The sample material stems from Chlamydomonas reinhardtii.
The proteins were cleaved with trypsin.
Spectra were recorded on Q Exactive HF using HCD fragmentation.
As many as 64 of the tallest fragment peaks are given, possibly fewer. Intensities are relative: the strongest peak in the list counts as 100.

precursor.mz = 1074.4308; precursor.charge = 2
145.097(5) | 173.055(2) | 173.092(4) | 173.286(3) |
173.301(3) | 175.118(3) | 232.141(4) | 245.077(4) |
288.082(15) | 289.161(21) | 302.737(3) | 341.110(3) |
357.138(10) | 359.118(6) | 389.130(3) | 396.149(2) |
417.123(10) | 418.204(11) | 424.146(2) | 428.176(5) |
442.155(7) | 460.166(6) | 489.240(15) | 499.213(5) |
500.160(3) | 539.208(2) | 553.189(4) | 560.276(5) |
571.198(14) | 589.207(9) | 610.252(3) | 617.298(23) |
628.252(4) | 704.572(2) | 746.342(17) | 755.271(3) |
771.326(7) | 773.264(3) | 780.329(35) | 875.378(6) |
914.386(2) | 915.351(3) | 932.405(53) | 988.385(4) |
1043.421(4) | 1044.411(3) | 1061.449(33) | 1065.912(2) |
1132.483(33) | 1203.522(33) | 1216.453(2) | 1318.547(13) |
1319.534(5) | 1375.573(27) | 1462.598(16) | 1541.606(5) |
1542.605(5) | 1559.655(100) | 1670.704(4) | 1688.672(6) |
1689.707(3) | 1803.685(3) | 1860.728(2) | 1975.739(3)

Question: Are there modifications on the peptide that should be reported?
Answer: Yes. The peptide carries the following: deamidation on N3.

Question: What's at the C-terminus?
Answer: The residue is arginine (R).

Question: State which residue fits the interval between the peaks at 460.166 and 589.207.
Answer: Here the gap is 129.041, a match for glutamate (E) with its residue mass of 129.043.

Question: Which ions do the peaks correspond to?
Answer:
- y1, 175.12
- y2, 232.14
- y3, 289.16
- y4, 418.20
- y5, 489.24
- y6, 560.28
- y7, 617.30
- y8, 746.34
- y9, 875.38
- y10, 932.41
- y11, 1061.45
- y12, 1132.48
- y13, 1203.52
- y14, 1318.55
- y15, 1375.57
- y16, 1462.60
- y17, 1559.66
- y17++, 780.33
- y20, 1860.73
- y21++, 988.39
- b2, 173.09
- b5, 460.17
- b6, 589.21
- b13, 1216.45
- y10-H2O, 914.39
- y11-NH3, 1044.41
- y17-H2O++, 771.33
- b5-H2O, 442.16
- b6-H2O, 571.20
- a2, 145.10
- precursor-NH3++, 1065.91
- internal-N[Deamidated]G, 173.06
- internal-DE, 245.08
- internal-N[Deamidated]GD, 288.08
- internal-PSGD, 357.14
- internal-AN[Deamidated]GD, 359.12
- internal-N[Deamidated]GDE, 417.12
- internal-PSGDA, 428.18
- internal-PSGDAA, 499.21

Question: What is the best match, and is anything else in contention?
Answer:
#1 TAN[Deamidated]GDEPSGDAAEGEEGAAEGGR: firm, 98%